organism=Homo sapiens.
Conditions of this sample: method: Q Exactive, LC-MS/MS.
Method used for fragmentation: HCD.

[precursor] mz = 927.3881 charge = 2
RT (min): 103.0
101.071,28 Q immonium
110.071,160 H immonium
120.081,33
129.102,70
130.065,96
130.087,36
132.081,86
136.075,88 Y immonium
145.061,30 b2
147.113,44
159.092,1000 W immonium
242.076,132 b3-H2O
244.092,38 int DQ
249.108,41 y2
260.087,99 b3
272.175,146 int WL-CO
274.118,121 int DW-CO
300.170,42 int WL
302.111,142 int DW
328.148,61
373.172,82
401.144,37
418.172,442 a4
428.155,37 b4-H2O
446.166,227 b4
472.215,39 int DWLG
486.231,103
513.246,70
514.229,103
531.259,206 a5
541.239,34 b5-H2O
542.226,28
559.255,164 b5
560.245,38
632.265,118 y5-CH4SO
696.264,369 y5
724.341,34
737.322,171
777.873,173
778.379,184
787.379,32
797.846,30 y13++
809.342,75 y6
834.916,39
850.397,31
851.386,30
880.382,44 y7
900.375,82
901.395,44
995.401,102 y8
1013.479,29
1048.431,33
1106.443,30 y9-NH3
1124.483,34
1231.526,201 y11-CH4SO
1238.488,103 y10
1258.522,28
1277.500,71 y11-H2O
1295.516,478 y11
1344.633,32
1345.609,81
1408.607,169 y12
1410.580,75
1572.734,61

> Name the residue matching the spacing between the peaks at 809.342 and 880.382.
The two peaks differ by 71.040; this matches alanine (A), residue mass 71.037.

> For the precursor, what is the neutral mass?
Result 1852.762 Da; calc: (m/z − 1.00728) × 2.

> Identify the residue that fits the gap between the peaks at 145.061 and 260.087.
They sit 115.026 apart, and that matches aspartate (D) (residue mass 115.027).

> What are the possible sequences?
GSDWLGDQDAIHYM(ox)TE
Posterior probability: 99%
Not ruled out: none

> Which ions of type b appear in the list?
b2, b3, b4 and b5.